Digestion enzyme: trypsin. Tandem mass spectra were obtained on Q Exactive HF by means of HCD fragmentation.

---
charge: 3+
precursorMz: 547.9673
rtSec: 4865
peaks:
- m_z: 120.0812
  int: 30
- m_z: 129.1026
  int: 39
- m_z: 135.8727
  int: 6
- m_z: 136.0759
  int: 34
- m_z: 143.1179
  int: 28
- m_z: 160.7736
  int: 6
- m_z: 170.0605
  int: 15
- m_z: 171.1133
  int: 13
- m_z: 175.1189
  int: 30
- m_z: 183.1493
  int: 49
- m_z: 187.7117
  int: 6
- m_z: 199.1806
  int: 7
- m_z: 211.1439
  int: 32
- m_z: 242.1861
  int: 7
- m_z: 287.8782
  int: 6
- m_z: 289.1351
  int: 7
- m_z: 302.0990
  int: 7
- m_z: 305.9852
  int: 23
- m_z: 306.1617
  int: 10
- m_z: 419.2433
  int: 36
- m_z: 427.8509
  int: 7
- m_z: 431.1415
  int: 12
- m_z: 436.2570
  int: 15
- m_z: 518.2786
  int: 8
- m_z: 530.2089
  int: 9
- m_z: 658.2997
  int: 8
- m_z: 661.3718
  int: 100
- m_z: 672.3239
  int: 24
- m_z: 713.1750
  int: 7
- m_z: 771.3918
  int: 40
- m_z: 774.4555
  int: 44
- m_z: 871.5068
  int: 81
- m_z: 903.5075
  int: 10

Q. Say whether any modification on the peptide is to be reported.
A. No, none.

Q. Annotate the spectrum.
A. 175.1189 (y1), 183.1493 (int PL-28), 211.1439 (int PL), 242.1861 (b2), 289.1351 (y2-17), 302.0990 (int DGE), 306.1617 (y2), 419.2433 (y3), 431.1415 (int DGEE), 436.2570 (y7^2), 661.3718 (y5), 672.3239 (b6), 771.3918 (b7), 774.4555 (y6), 871.5068 (y7)

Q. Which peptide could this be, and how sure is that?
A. LKDGEEVPLIELMR
Confidence: 99%

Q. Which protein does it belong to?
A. serine-type D-Ala-D-Ala carboxypeptidase (CD630_21410, Q185T0), residues 105 to 118.

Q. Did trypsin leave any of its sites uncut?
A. No cut occurred after K2, so the count is 1.